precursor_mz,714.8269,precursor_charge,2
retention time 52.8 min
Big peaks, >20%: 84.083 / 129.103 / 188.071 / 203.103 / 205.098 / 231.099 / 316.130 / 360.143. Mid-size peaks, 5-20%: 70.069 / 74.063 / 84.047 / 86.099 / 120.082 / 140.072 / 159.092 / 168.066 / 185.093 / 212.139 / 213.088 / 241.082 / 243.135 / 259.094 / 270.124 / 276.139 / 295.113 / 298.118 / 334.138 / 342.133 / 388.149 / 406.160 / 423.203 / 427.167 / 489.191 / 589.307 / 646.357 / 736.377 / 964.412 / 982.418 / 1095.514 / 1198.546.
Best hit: TEEEFM[Oxidation]KALEW [near certain]
Mods: oxidation on M6
Calculated mass: 1427.6279 Da
Cleavages seen: 7 of 10
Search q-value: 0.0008
Measured neutral mass: 1427.639 Da
Identified fragments: 203.103 is a2, 231.099 is b2, 316.130 is y2-H2O, 205.098 is y1, 360.143 is b3, 982.418 is b8, 86.099 is immonium L/I, 259.094 is int EE, 159.092 is immonium W, 276.139 is int M[Oxidation]K, 241.082 is int EE-H2O, 388.149 is int EEF-H2O, 406.160 is int EEF, 1095.514 is b9, 646.357 is y5, 213.088 is b2-H2O, 120.082 is immonium F, 489.191 is b4, 342.133 is b3-H2O, 295.113 is int FM[Oxidation], 243.135 is int LE, 964.412 is b8-H2O, 334.138 is y2, 1198.546 is y9

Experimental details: The origin of the sample is Homo sapiens. Conditions of this sample: strain: LCL 721.220; material: B-lymphoblast cell line; genotype: HLA-B*44:02 with tapasin; extract: MHC class I immunoaffinity purified peptides, acid eluted; fraction: 7. The peptides were measured without protease digestion. MS/MS acquired on TripleTOF 5600.